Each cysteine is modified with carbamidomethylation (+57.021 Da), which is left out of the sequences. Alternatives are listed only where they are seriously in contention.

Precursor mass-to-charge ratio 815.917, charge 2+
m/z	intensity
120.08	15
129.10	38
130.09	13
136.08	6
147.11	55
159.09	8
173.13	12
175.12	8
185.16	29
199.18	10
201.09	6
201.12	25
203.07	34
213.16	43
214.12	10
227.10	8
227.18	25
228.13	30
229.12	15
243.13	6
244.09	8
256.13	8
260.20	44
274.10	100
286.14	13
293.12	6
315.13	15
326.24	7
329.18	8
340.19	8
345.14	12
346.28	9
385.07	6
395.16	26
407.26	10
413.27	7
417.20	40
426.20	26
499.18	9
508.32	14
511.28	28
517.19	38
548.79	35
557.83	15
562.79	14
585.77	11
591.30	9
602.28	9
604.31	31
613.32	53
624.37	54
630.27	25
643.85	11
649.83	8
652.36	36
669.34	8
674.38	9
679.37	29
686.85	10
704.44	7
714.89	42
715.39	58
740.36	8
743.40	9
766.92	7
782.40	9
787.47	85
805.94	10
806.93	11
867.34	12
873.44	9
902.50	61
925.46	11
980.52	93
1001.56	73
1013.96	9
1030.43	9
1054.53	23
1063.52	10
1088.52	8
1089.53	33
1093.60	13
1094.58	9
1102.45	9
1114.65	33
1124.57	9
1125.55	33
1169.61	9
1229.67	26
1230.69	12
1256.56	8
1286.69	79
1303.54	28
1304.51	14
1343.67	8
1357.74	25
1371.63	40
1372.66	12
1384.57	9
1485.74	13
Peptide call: SDAAGDIVDIREEIK - 99%
Chemical formula: C68H115N19O27
Explained intensity: 46%
Protein match: Unconventional prefoldin RPB5 interactor 1 (URI1, O94763)
Residues: 152-166
Species: Homo sapiens
Observed mass: 1629.819 Da
Annotation: 274.10 is b3 | 787.47 is y6 | 1286.69 is y11 | 1001.56 is y8 | 902.50 is y7 | 715.39 is y13^2 M+1 | 147.11 is y1 | 260.20 is y2 | 714.89 is y13^2 | 1371.63 is b13 | 129.10 is y1-18 | 517.19 is b6 | 203.07 is b2 | 1114.65 is y9 | 679.37 is y12^2 | 1229.67 is y10 | 1357.74 is y12 | 630.27 is b7 | 315.13 is DAAG internal | 557.83 is y9^2 | 130.09 is y1-17 | 286.14 is GDI internal | 345.14 is b4 | 643.85 is y11^2 | 806.93 is prec-18^2 | 499.18 is b6-18 | 602.28 is a7 | 674.38 is y5 | 244.09 is AGD internal

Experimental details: Derived from Homo sapiens. Recorded for this sample: run type: fraction series; strain: Hep3B; material: cells; health: hepatocellular carcinoma; method: Q Exactive, data-dependent LC-MS/MS; fraction: fraction 19. Fragmentation by HCD.